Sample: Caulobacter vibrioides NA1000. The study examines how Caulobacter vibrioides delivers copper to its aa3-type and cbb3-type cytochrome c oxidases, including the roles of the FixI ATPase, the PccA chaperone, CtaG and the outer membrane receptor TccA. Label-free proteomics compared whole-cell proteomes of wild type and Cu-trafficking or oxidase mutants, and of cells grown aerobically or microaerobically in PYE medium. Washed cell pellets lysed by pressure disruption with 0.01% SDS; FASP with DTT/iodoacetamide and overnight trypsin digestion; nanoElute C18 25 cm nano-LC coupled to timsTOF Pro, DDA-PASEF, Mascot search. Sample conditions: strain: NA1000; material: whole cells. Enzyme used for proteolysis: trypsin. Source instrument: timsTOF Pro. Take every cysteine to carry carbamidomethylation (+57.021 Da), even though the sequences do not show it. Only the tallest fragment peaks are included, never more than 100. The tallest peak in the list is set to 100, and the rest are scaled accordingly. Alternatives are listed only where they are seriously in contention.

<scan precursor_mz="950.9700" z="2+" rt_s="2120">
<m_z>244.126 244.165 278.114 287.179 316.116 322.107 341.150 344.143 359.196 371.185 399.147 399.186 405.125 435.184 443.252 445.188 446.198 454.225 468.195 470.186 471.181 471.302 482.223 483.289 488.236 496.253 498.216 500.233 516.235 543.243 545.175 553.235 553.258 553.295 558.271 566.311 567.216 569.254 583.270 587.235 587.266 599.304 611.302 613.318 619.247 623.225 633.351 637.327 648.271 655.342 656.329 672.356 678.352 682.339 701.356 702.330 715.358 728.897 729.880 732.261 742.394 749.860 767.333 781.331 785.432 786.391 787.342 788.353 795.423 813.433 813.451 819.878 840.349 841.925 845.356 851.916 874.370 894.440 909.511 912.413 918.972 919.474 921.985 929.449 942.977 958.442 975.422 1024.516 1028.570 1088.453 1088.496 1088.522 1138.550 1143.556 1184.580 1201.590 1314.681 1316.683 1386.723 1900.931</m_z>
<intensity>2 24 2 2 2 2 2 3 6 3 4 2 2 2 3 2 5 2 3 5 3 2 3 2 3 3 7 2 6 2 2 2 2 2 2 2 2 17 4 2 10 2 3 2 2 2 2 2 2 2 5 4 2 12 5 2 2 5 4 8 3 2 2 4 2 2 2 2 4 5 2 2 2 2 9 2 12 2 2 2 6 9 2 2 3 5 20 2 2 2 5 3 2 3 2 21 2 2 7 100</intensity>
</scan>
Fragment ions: 1900.931 (parent), 244.165 (y2), 1201.590 (y11), 975.422 (y9), 569.254 (b6-H2O), 874.370 (y8), 682.339 (b7-H2O), 587.266 (b6), 919.474 (parent-CH4SO++ iso1), 498.216 (b5-H2O), 359.196 (y3), 918.972 (parent-CH4SO++), 516.235 (b5), 1088.496 (y10), 813.433 (b8), 795.423 (b8-H2O), 496.253 (y4), 344.143 (internal VED), 488.236 (a5), 786.391 (y15++), 1314.681 (y12), 787.342 (y7), 1184.580 (y11-NH3), 316.116 (internal EDA), 322.107 (internal SM[Oxidation]S), 445.188 (b4)
Best hit: TVEDAALLLTSM[Oxidation]SGHDPK, probability 99%
PTMs: oxidation on M12
Elemental formula: C80H133N21O30S
Calculated monoisotopic mass: 1899.9248 Da
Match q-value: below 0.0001
From protein: Glutamyl-tRNA(Gln) amidotransferase subunit A (gatA, B8GZJ5)
Taxon: Caulobacter vibrioides
Neutral mass: 1899.925 Da
Stretches of unproven order: T1-E3, M12-G14, P17-K18